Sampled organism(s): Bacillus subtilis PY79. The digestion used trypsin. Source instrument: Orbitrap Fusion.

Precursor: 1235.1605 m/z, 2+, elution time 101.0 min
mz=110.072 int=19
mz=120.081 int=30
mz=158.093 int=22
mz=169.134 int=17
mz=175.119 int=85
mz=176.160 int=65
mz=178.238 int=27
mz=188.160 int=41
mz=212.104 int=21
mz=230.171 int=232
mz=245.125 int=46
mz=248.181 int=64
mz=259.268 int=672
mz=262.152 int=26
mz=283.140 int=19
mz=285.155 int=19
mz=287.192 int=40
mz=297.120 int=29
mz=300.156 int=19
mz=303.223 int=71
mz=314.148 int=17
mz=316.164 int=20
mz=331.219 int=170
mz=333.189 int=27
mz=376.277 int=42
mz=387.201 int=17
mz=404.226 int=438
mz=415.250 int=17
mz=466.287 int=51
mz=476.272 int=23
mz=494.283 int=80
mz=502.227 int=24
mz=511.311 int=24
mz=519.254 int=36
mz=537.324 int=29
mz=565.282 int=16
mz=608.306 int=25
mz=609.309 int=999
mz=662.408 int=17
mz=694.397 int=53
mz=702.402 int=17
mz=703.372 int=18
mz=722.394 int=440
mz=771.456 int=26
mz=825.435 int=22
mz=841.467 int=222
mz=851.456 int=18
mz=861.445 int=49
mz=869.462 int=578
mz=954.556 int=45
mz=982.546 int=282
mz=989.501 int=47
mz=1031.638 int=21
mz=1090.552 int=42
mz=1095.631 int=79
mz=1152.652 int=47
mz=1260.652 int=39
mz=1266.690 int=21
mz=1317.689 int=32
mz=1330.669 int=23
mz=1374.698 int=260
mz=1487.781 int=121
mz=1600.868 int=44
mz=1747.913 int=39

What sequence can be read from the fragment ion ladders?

With a charge of 2+, the precursor at m/z 1235.1605 amounts to 2468.306 Da as a neutral molecule.

The y-ion series, read from the C-terminus, with a start of 19.018 (water plus a proton):
y1 175.119: +156.101 = R
y2 262.152: +87.033 = S
y3 333.189: +71.037 = A
y4 404.226: +71.037 = A
y5 519.254: +115.028 = D
y7 703.372: +184.118 = tentatively A + L/I, order unknown
y9 861.445: +158.073 = tentatively A + S, or G + T, order unknown
y? 989.501: +128.056 = tentatively Q, or A + G, order unknown
y? 1090.552: +101.051 = T
y? 1260.652: +170.100 = tentatively A + V, or G + L/I, order unknown
y? 1317.689: +57.037 = G
y? 1374.698: +57.009 = G
y? 1487.781: +113.083 = L/I
y? 1600.868: +113.087 = L/I
MH+ minus the last y ion: 868.45 = a gap (residues unknown)

Here is the b series, read from the N-terminus and starting from a proton (1.007):
b1 331.219: +330.212 = T with the terminal +229.16
b2 494.283: +163.064 = Y
b3 609.309: +115.026 = D
b4 722.394: +113.085 = L/I
b5 869.462: +147.068 = F
b6 982.546: +113.084 = L/I
b7 1095.631: +113.085 = L/I
b8 1152.652: +57.021 = G
b? 1266.690: +114.038 = a gap consistent with N, or G + G

Given the precursor mass, the b ion at 1266.690 and the y ion at 1260.652 break bonds that are 57.02 apart: G
Given the precursor mass, the b ion at 1266.690 and the y ion at 1090.552 break bonds that are 113.08 apart: L/I

Combined: [TMT6plex]-TYDLFLLGGGLT[gap 128.056][gap 158.073][gap 184.118]DAASR. These steps give only the mass of each gap. Leu and Ile weigh the same, so both are written L.

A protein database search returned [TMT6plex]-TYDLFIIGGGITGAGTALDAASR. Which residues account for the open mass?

GA weighs 128.059, for the gap of 128.056.
GT weighs 158.069, for the gap of 158.073.
AL weighs 184.121, for the gap of 184.118.
Peptide mass: 2468.311 Da (calculated).

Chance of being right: 0.99
Ion assignments: 175.119 -> y1, 262.152 -> y2, 333.189 -> y3, 404.226 -> y4, 519.254 -> y5, 703.372 -> y7, 861.445 -> y9, 989.501 -> y11, 1090.552 -> y12, 1260.652 -> y14, 1317.689 -> y15, 1374.698 -> y16, 1487.781 -> y17, 1600.868 -> y18, 331.219 -> b1, 494.283 -> b2, 609.309 -> b3, 722.394 -> b4, 869.462 -> b5, 982.546 -> b6, 1095.631 -> b7, 1152.652 -> b8, 1266.690 -> b10, 158.093 -> y1-NH3, 245.125 -> y2-NH3, 316.164 -> y3-NH3, 387.201 -> y4-NH3, 502.227 -> y5-NH3, 476.272 -> b2-H2O, 851.456 -> b5-H2O, 303.223 -> a1, 466.287 -> a2, 694.397 -> a4, 841.467 -> a5, 954.556 -> a6, 285.155 -> int(IGGG), 300.156 -> int(ALD), 120.081 -> imm F, 230.171 -> whole tag